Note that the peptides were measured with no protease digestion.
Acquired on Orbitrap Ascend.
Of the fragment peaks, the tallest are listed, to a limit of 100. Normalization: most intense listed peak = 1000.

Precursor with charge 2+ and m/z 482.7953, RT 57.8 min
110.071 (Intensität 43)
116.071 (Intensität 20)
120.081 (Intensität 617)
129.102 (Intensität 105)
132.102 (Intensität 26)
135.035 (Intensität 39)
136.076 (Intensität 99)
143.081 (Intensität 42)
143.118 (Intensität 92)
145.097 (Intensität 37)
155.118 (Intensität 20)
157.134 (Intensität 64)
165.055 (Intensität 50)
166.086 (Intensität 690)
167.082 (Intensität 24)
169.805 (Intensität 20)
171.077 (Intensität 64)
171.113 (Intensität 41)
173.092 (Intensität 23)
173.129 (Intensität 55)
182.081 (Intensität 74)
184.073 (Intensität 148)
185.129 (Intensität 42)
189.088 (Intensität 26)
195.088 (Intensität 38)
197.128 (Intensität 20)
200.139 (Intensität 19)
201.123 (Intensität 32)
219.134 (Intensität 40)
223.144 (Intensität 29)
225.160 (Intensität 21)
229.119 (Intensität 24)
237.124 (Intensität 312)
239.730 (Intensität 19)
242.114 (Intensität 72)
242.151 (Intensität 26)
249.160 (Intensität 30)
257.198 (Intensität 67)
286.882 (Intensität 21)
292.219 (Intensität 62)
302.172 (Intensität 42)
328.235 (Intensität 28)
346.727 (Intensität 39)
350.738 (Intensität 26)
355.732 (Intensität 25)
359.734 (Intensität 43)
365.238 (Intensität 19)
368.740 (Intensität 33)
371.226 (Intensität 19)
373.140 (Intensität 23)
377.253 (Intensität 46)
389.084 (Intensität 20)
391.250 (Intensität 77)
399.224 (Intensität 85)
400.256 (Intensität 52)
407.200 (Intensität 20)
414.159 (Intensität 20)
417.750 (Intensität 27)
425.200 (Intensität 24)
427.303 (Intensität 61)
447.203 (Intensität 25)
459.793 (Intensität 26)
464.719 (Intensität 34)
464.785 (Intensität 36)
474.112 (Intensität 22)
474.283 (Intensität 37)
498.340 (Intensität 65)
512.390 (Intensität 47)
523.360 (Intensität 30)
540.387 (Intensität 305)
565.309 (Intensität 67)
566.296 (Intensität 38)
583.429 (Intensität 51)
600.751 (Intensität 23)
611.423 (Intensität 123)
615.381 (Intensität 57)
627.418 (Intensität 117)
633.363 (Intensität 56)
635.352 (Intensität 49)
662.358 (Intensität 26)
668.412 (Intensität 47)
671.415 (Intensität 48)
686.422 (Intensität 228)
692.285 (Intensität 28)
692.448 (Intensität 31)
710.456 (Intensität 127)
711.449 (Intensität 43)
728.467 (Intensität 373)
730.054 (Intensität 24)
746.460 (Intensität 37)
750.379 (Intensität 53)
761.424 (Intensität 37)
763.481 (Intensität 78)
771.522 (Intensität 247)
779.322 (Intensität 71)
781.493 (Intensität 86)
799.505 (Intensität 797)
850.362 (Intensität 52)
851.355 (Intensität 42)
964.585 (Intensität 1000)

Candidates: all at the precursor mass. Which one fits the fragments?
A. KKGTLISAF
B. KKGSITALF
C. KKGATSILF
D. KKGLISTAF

Answer: D

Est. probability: 99%
Ions assigned: Imm-F (120.081) | int. GL-CO (143.118) | int. TA-CO (145.097) | y1 (166.086) | int. ST-H2O (171.077) | int. GL (171.113) | int. TA (173.092) | int. IS-CO (173.129) | int. ST (189.088) | int. IS (201.123) | y2 (237.124) | b2 (257.198) | int. IST (302.172) | b7-H2O++ (355.732) | b8-H2O++ (391.250) | b8++ (400.256) | y4 (425.200) | b4 (427.303) | prec-NH3++ (474.283) | a5 (512.390) | b5-NH3 (523.360) | b5 (540.387) | b6 (627.418) | y6-H2O (633.363) | b7-H2O (710.456) | b7 (728.467) | b8-H2O (781.493) | b8 (799.505) | prec (964.585)